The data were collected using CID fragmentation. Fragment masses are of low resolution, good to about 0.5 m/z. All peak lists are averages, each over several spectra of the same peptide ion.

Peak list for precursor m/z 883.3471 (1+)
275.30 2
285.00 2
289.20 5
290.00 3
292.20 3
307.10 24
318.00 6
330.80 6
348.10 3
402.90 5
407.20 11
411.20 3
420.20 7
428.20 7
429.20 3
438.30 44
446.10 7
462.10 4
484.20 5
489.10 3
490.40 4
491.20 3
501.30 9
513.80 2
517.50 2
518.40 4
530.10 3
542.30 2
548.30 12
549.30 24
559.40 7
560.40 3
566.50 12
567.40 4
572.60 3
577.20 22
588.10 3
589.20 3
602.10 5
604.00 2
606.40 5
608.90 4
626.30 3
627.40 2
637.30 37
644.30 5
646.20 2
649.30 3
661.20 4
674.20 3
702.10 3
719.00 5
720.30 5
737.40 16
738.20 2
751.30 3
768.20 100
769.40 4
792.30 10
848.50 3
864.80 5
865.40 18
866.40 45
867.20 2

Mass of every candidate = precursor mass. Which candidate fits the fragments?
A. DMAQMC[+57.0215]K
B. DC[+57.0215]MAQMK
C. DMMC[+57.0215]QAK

A fits best. The b and y ions that match come to 9 for A, 4 for B and 3 for C.

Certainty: 0.99
Peak labels: y2 at 307.10, y3 at 438.30, y5 at 637.30, y6 at 768.20, b5 at 577.20, b6 at 737.40, a5 or y4-NH3 at 549.30, prec-H2O at 865.40, prec-NH3 at 866.40